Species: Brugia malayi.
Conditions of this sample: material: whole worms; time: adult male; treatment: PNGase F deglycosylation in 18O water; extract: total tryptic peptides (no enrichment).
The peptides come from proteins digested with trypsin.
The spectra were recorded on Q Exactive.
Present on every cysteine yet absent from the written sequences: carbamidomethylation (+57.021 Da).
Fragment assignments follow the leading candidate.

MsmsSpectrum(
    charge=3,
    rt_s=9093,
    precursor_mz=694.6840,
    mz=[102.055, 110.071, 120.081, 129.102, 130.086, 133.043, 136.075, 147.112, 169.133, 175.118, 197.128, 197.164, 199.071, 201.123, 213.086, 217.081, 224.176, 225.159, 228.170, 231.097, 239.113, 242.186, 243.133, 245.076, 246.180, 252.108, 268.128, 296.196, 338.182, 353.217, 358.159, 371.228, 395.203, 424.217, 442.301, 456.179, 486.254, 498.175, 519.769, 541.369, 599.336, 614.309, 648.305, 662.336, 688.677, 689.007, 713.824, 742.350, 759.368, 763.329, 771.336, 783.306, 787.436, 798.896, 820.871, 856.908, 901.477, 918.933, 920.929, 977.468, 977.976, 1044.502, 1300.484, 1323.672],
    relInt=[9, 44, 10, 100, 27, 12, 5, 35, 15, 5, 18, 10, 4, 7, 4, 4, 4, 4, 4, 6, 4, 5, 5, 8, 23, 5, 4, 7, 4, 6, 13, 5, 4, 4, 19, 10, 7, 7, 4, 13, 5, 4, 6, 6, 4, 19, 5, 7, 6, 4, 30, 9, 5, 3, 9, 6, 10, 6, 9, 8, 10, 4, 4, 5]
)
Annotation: [(147.112, "y1 +K"), (246.180, "y2 +V"), (442.301, "y4 +PV"), (541.369, "y5 +V"), (787.436, "y7 +MD"), (901.477, "y8 +N"), (519.769, "y9++ +H"), (1323.672, "y12 +PST"), (662.336, "y12++"), (742.350, "y13++ +C"), (798.896, "y14++ +I"), (920.929, "y16++ +ED"), (977.468, "y17++ +L"), (242.186, "b2 +KL"), (371.228, "b3 +E"), (486.254, "b4 +D"), (599.336, "b5 +I"), (759.368, "b6 +C"), (1044.502, "b9 +PST"), (648.305, "b11++ +HN"), (713.824, "b12++ +M"), (771.336, "b13++ +D"), (820.871, "b14++ +V"), (918.933, "b16++ +PV"), (129.102, "y1-H2O"), (130.086, "y1-NH3"), (228.170, "y2-H2O"), (224.176, "b2-H2O"), (225.159, "b2-NH3"), (353.217, "b3-H2O"), (688.677, "p-H2O+++"), (689.007, "p-NH3+++"), (169.133, "internal VP-CO"), (197.128, "internal VP"), (217.081, "internal ED-CO"), (239.113, "internal TH"), (243.133, "internal LE"), (245.076, "internal ED"), (252.108, "internal HN"), (296.196, "internal VPV"), (358.159, "internal LED"), (498.175, "internal HNMD"), (102.055, "Imm-E"), (110.071, "Imm-H"), (133.043, "Imm-C(cam)"), (977.976, "y17++ isotope")]
Shortlist:
* KLEDICPSTHNMDVPVVK | 99%
Modified residues: only the fixed ones | Elemental formula: C89H148N24O29S2 | Calculated mass: 2081.0285 Da | Explained intensity: 85% | Bond coverage: 14 of 17 | Precursor neutral mass: 2081.030 Da | Residues the ladder does not order: P7-T9, P15-V16